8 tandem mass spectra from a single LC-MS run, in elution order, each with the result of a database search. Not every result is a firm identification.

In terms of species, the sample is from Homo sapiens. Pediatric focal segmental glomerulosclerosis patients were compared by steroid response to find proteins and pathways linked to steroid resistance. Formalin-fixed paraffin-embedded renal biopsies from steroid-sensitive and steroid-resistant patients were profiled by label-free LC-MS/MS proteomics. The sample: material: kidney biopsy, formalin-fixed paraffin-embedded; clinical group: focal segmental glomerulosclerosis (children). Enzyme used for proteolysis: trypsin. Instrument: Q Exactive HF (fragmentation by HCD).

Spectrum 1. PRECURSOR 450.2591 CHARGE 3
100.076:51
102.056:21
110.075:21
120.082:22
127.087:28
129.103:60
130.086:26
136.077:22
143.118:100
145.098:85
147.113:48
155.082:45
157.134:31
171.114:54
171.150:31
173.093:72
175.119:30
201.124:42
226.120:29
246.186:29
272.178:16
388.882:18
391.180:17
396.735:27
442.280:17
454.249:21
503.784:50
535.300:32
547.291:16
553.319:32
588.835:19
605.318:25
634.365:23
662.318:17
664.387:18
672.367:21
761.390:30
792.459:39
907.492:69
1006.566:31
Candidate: ATAVVDGAFK(me)EVK - 65%; alternatively ATAVVDGAFKE(me)VK - 20%
Too few site-determining ions to place the modification firmly.
Neutral mass: 1347.755 Da
Peak annotations (first sequence):
- 102.056: immonium E
- 120.082: immonium F
- 129.103: y1-18
- 130.086: y1-17
- 143.118: internal-AV-28
- 145.098: a2
- 147.113: y1
- 155.082: b2-18
- 171.114: internal-AV
- 173.093: b2
- 226.120: b3-18
- 246.186: y2
- 396.735: y7(2+)
- 454.249: y8(2+)
- 503.784: y9(2+)
- 553.319: y10(2+)
- 588.835: y11(2+)
- 792.459: y7
- 907.492: y8
- 1006.566: y9

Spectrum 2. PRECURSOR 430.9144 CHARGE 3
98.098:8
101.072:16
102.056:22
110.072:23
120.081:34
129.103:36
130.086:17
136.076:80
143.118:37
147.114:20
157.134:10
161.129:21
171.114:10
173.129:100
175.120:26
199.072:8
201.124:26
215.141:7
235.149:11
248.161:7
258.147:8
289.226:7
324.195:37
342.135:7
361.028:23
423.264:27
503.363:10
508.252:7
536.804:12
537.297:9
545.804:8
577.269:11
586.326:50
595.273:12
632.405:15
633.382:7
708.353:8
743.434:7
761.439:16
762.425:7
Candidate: TVESLEETLK(me)K - 90%
Bond coverage: 6 of 10
Neutral mass: 1289.721 Da
Peak annotations:
- 102.056: immonium E
- 129.103: y1-18
- 130.086: y1-17
- 147.114: y1
- 173.129: a2
- 201.124: b2
- 289.226: y2
- 503.363: y4
- 536.804: y9-18(2+)
- 537.297: y9-17(2+)
- 545.804: y9(2+)
- 586.326: y10-18(2+)
- 632.405: y5
- 743.434: y6-18
- 761.439: y6

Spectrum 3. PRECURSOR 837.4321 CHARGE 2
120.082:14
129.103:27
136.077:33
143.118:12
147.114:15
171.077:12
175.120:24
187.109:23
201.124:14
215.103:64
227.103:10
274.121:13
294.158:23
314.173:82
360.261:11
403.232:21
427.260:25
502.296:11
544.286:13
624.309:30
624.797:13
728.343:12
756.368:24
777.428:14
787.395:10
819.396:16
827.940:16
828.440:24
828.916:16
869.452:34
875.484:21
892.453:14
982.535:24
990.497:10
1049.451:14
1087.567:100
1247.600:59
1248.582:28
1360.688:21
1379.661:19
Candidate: DVVIC(cam)PDASLEDAK(me)K - 85%
Bond coverage: 7 of 14
Neutral mass: 1672.850 Da
Peak annotations:
- 129.103: y1-18
- 147.114: y1
- 187.109: a2
- 201.124: internal-SL
- 215.103: b2
- 274.121: internal-IC(cam)
- 314.173: b3
- 360.261: y3
- 427.260: b4
- 544.286: y10(2+)
- 624.309: y11(2+)
- 828.916: p-17(2+)
- 875.484: y8
- 1087.567: y10
- 1247.600: y11
- 1360.688: y12

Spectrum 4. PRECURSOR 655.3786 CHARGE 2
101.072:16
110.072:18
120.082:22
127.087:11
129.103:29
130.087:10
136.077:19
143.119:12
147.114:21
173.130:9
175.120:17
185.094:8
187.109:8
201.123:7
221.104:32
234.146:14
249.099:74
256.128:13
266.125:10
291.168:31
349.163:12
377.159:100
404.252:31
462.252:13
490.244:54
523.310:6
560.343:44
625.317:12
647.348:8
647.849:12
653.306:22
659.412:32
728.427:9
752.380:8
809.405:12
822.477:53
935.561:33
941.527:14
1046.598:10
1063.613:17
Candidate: SPAINVAVHVFR - 55%
Neutral mass: 1308.743 Da
Peak annotations:
- 110.072: immonium H
- 120.082: immonium F
- 175.120: y1
- 185.094: b2
- 256.128: b3
- 728.427: y6
- 941.527: y8

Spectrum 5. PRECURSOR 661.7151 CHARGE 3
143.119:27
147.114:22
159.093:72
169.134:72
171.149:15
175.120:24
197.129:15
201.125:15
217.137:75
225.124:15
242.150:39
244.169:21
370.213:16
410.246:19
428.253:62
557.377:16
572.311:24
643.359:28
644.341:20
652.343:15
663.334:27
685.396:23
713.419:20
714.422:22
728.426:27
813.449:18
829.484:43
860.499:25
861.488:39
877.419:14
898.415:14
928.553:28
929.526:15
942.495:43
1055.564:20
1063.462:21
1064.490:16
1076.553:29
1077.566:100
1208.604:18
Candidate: SK(me)VDQIQEIVTGNPTVIK - 65%; alternatively SKVD(me)QIQEIVTGNPTVIK - 20%
Too few site-determining ions to place the modification firmly.
Neutral mass: 1982.123 Da
Peak annotations (first sequence):
- 147.114: y1
- 370.213: internal-QIQ
- 557.377: y5
- 572.311: b5
- 685.396: b6
- 728.426: y7
- 813.449: b7
- 829.484: y8
- 928.553: y9
- 942.495: b8
- 1055.564: b9

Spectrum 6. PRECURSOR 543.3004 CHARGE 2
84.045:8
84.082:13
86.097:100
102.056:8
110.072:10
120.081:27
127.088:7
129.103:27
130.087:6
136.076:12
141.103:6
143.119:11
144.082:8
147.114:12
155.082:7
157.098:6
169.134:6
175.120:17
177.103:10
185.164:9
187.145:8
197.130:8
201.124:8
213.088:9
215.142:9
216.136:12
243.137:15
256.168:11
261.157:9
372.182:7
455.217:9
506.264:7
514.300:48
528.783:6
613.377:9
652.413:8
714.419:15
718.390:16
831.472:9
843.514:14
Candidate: (fo)-TLETVPLER - 80%
Neutral mass: 1084.586 Da
Peak annotations:
- 84.045: immonium E-18
- 86.097: immonium L/I
- 102.056: a1
- 169.134: internal-VP-28
- 175.120: y1
- 197.130: internal-VP
- 201.124: internal-TV
- 215.142: a2
- 243.137: b2
- 372.182: b3
- 455.217: b4-18
- 514.300: y4
- 613.377: y5
- 714.419: y6

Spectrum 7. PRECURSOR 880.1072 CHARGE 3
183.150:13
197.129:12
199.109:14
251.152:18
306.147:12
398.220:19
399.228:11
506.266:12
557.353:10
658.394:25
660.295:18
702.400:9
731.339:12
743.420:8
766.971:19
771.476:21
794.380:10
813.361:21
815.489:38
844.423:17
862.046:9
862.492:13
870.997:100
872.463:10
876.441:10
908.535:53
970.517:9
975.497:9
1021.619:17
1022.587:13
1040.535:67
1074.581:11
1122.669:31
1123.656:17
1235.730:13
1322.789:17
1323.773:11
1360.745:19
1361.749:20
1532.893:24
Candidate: (cam)-FNDEHIPESPYLVPVIAPSDDAR - 25%; alternatively FNDEH(cam)IPESPYLVPVIAPSDDAR - 10%
Too few site-determining ions to place the modification firmly.
Neutral mass: 2637.300 Da
Peak annotations (first sequence):
- 660.295: y6
- 731.339: y7
- 813.361: b6
- 844.423: y8
- 1040.535: y10

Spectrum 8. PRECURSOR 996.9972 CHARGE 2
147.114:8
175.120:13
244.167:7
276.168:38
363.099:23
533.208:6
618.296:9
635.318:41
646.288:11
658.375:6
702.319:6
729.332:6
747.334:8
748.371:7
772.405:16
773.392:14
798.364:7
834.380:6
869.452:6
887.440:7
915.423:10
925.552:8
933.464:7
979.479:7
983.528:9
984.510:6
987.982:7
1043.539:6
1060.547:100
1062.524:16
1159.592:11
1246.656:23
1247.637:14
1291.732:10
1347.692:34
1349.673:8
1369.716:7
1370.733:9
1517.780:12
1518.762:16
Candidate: C(cam)SDLGLTSVPTNIPFDTR - 99%
Bond coverage: 10 of 17
Neutral mass: 1991.980 Da
Peak annotations:
- 175.120: y1
- 276.168: y2
- 363.099: b3
- 533.208: b5
- 618.296: y5-17
- 635.318: y5
- 646.288: b6
- 729.332: b7-18
- 747.334: b7
- 834.380: b8
- 915.423: b9-18
- 987.982: p-18(2+)
- 1060.547: y9
- 1159.592: y10
- 1246.656: y11
- 1347.692: y12
- 1517.780: y14